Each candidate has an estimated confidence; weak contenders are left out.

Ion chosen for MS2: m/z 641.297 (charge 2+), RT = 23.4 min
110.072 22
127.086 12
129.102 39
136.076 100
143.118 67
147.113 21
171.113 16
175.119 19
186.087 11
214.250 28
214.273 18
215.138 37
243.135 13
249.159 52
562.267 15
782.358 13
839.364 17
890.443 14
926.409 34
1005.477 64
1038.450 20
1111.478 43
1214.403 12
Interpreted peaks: y1+ +K at 147.113, y5+ at 562.267, y7+ +GY at 782.358, y8+ +G at 839.364, y9+ +S at 926.409, y12+ +GGA at 1111.478, b2+ +AV at 171.113, b12+ at 1038.450, y1-H2O+ at 129.102, a2+ at 143.118, int. GGA at 186.087, imm Y at 136.076
Top hit: AVGGASGGYTC(+57.02)GPK - near certain, 99%
Elemental formula: C53H84N16O19S
Monoisotopic mass: 1280.5819 Da
Share of listed intensity explained: 58%
Backbone bonds with an ion: 7 of 13
Protein: 2-amino-3-ketobutyrate coenzyme A ligase, mitochondrial (DPMN_006539, A0A9D4MWQ9)
Measured neutral mass: 1280.579 Da

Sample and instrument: The sample originates from Dreissena polymorpha. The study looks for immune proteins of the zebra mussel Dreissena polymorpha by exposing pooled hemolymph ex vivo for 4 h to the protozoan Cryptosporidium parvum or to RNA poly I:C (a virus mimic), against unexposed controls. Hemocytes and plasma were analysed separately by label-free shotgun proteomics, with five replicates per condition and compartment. The protease used was trypsin. Mass spectrometer used: Q Exactive HF.